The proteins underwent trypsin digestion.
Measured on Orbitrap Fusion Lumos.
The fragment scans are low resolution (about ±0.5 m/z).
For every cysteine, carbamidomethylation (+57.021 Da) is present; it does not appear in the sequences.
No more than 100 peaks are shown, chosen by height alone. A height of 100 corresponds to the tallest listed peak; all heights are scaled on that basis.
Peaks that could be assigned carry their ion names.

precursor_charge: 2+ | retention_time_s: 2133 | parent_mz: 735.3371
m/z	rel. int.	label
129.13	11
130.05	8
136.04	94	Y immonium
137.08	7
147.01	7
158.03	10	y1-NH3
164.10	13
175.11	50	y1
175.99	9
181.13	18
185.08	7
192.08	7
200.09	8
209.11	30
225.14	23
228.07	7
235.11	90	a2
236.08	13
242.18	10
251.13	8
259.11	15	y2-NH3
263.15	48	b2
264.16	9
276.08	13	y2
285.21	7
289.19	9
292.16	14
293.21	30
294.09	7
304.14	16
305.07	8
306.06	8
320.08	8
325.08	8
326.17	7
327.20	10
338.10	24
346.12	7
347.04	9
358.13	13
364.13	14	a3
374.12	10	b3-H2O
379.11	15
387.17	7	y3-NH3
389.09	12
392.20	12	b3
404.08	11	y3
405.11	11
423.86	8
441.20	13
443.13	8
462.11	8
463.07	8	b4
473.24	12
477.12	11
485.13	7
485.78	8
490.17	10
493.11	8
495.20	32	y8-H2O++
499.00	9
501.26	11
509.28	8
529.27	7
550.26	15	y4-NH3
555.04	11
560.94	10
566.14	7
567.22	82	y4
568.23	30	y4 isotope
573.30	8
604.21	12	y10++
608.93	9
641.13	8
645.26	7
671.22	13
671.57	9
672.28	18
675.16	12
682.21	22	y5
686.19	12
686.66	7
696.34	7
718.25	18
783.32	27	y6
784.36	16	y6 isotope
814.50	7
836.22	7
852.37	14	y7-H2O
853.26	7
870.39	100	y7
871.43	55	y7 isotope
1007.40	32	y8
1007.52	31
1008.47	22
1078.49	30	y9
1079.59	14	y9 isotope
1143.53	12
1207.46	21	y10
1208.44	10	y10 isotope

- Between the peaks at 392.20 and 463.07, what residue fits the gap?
  Peak-to-peak difference 70.87; matches alanine (A), residue mass 71.04.

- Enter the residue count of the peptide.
  The peptide has 12 residues.

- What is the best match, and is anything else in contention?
  VYEAHSTDYQTR, probability 0.99

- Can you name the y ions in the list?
  y1, y2, y3, y4, y5, y6, y7, y8, y9 and y10.

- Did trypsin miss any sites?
  The peptide contains none.